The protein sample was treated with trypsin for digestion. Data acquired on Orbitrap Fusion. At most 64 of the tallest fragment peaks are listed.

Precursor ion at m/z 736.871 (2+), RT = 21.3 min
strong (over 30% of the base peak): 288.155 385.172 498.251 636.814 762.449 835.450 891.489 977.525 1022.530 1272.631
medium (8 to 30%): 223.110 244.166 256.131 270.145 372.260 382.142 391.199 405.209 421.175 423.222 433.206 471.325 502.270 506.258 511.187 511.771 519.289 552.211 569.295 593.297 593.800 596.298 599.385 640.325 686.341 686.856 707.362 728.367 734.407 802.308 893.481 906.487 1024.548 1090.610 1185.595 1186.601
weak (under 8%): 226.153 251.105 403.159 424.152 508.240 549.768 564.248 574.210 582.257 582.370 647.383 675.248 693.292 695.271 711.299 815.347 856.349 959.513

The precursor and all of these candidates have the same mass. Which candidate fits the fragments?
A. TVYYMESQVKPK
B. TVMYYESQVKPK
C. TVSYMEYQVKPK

It's C: TVSYMEYQVKPK.

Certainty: secure
Annotation: {"y10++": 636.81, "y6+": 762.45, "y7+": 891.49, "y8+": 1022.53, "b3+": 288.16, "y10+": 1272.63, "y2+": 244.17, "b4-H2O+": 433.21, "y9++ M+1": 593.80, "y5+": 599.39, "y3+": 372.26, "y9++": 593.30, "b3-H2O+": 270.15, "precursor-NH3++": 728.37, "y4+": 471.33, "y11++": 686.34, "int SYM": 382.14, "y9+ M+1": 1186.60, "int YQV": 391.20, "y8++": 511.77, "int MEYQ": 552.21, "y9+": 1185.60, "int SYME": 511.19, "int YQVK": 519.29, "b5-H2O+": 564.25, "y5-NH3+": 582.37, "b5+": 582.26, "b6-H2O+": 693.29, "b7-H2O+": 856.35, "int YME": 424.15, "y2-H2O+": 226.15, "b6+": 711.30}